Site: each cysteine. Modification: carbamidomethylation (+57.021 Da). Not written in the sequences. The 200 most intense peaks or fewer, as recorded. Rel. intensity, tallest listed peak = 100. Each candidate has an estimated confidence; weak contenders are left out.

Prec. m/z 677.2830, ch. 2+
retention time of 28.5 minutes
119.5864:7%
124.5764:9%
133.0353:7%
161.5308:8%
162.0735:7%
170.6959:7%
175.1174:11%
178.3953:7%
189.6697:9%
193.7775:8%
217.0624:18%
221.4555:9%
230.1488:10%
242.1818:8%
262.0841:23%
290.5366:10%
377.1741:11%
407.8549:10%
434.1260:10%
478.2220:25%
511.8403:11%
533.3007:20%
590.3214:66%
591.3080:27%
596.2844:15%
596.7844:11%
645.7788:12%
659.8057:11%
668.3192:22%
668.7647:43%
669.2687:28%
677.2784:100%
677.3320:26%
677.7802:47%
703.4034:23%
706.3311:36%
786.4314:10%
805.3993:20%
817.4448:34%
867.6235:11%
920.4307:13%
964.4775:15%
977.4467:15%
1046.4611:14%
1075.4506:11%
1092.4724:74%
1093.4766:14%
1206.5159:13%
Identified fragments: 175.1174 is y1 +R, 377.1741 is y3 +SD, 478.2220 is y4 +T, 591.3080 is y5 +L, 706.3311 is y6 +D, 805.3993 is y7 +V, 920.4307 is y8 +D, 977.4467 is y9 +G, 1092.4724 is y10 +N[+0.9840], 1206.5159 is y11 +N, 262.0841 is b2 +M[+15.9949]N, 434.1260 is b4 +N[+0.9840]G, 1075.4506 is y10-NH3, 668.7647 is precursor-NH3^2, 677.2784 is precursor^2, 669.2687 is precursor-NH3^2 M+1, 677.7802 is precursor^2 M+1, 1093.4766 is y10 M+1
Putative peptide: M[+15.9949]NN[+0.9840]GDVDLTSDR (99%)
Modified residues: oxidation on M1 and deamidation on N3
Monoisotopic mass: 1352.5514 Da
Precursor mass error: +0.0 ppm
Intensity explained: 54%
From protein: Contactin-1 (CNTN1, Q12860)
Protein positions: 79-90
Protein's organism: Homo sapiens
Precursor neutral mass: 1352.551 Da
Order not fixed by the main ion series: S10-D11

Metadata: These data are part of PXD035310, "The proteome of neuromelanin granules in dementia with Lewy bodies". Sample: Homo sapiens. Proteins were subjected to digestion with trypsin. The peptide ions were fragmented by HCD; the mass spectrometer was Orbitrap Fusion Lumos.